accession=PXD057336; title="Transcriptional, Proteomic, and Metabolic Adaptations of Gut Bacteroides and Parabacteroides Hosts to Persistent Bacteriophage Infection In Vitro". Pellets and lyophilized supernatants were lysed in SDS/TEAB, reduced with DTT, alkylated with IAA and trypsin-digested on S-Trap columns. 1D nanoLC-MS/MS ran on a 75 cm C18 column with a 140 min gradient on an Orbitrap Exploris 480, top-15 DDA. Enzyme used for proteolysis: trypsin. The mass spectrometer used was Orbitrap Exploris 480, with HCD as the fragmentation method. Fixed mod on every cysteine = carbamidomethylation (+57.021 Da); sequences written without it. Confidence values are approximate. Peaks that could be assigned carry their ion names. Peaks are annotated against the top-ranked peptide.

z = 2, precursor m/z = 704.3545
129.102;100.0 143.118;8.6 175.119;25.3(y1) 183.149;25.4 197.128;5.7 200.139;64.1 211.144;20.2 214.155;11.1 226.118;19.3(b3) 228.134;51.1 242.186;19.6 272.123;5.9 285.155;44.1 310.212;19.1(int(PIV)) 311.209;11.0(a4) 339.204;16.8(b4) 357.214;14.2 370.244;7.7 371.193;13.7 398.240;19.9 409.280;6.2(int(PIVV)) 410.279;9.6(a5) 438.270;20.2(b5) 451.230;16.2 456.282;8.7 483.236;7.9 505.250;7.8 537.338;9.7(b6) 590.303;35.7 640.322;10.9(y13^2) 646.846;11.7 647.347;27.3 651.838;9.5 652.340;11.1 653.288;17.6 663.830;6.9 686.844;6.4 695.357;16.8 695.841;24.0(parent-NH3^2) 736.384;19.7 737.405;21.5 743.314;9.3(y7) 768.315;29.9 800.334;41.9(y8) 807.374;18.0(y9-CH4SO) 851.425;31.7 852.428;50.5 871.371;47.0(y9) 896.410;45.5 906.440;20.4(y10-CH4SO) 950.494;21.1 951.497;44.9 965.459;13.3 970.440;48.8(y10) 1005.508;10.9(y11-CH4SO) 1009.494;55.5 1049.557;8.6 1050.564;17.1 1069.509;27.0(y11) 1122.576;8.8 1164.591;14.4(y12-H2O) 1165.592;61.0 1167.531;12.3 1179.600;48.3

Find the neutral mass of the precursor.
Mass (neutral) 1406.694 Da, computed as (m/z − 1.00728) × 2.

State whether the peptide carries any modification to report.
Yes, record oxidation on M12.

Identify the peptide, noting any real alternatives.
GAPIVVAGGYGM(ox)GSR
Posterior probability: 0.99
Apparently also in the isolation window: NIGIIKDSDFER, charge 2, m/z 703.87; its peaks: b2 228.134, b3 285.155, b4 398.240, y3 451.230, y5 653.288, y6 768.315, y7 896.410, y8 1009.494, y9 1122.576, y10 1179.600